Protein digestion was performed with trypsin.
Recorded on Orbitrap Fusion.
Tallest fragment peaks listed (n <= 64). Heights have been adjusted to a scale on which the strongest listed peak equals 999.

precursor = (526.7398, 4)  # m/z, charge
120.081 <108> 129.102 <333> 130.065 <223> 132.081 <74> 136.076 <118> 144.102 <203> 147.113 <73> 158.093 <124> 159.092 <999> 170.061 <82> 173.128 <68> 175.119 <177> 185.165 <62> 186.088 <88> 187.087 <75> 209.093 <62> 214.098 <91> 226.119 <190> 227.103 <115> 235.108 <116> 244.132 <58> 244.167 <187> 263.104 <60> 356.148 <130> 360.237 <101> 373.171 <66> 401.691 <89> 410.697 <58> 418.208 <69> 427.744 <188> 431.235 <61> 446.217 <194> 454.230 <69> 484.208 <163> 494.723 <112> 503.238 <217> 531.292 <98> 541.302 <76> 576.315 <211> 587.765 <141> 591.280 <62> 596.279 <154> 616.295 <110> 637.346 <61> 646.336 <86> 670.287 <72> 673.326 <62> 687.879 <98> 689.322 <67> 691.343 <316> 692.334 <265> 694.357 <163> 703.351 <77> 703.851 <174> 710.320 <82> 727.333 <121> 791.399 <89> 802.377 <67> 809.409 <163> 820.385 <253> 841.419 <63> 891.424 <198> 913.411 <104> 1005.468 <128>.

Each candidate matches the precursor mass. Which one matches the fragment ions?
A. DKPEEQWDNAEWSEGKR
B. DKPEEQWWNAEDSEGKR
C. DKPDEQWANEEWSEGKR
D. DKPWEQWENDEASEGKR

B (DKPEEQWWNAEDSEGKR). Matched b and y ions stand at 10 for A, 15 for B, 6 for C and 8 for D.

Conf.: firm, 98%
Explained peaks: 158.09 = y1-17, 159.09 = immonium W, 175.12 = y1, 186.09 = int NA, 226.12 = b2-18, 227.10 = b2-17, 244.13 = b2, 356.15 = int PEE, 360.24 = y3, 373.17 = int WW, 401.69 = y7-18^2+, 410.70 = y7^2+, 446.22 = y8^2+, 484.21 = int PEEQ, 494.72 = y9-17^2+, 503.24 = y9^2+, 576.32 = y5, 587.77 = y10-17^2+, 596.28 = y10^2+, 670.29 = int PEEQW, 673.33 = y6-18, 689.32 = y11^2+, 691.34 = y6, 727.33 = b6, 802.38 = y7-18, 820.39 = y7, 891.42 = y8, 913.41 = b7, 1005.47 = y9